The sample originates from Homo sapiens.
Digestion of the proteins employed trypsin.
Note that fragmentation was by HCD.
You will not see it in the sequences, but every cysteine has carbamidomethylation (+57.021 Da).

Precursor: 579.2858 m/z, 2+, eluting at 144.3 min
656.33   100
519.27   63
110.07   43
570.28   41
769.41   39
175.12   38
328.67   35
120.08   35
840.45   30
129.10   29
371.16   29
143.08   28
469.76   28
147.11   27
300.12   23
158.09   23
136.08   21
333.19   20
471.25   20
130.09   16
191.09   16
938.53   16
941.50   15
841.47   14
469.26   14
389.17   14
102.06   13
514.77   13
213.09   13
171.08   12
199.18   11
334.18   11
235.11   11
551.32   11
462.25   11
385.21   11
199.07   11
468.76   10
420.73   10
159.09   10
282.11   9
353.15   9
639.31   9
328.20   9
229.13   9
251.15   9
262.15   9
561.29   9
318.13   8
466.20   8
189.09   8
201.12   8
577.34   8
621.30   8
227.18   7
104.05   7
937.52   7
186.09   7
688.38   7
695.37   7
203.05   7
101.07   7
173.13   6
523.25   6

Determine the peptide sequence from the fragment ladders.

The precursor's neutral mass is 1156.557 Da, given m/z 579.2858 and charge 2+.

y-ion series, C-terminus onward, starting at 19.018 (water plus a proton):
y1 175.12: +156.10 = R
y2 262.15: +87.03 = S
y3 333.19: +71.04 = A
y4 519.27: +186.08 = W
y5 656.33: +137.06 = H
y6 769.41: +113.08 = L/I
y7 840.45: +71.04 = A
y8 941.50: +101.05 = T
Last y ion to MH+: 216.06 = a gap (could be D + T, or E + S, in either order)

The b series goes from the N-terminus, and its starting value is a proton (1.007):
b? 318.13: +317.12 = a gap (could be M + W, in either order)
b? 389.17: +71.04 = A
b? 639.31: +250.14 = a gap (could be H + L/I, in either order)

That gives [216.06]TALHWASR; these steps do not settle the rest. Read L as L or I.

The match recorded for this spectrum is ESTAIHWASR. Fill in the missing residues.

ES weighs 216.075, for the gap of 216.06.
Its calculated mass is 1156.563 Da, and the precursor gives 1156.557.

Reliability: 90%
Fragment assignments:
656.33: y5+
519.27: y4+
110.07: Imm-H
570.28: precursor-H2O++
769.41: y6+
175.12: y1+
328.67: y5++
840.45: y7+
371.16: b4-H2O+
300.12: b3-H2O+
158.09: y1-NH3+
333.19: y3+
471.25: y8++
941.50: y8+
389.17: b4+
102.06: a1+
514.77: y9++
462.25: y8-H2O++
385.21: y6++
199.07: b2-H2O+
420.73: y7++
159.09: Imm-W
639.31: b6+
251.15: int IH
262.15: y2+
318.13: b3+
189.09: a2+
621.30: b6-H2O+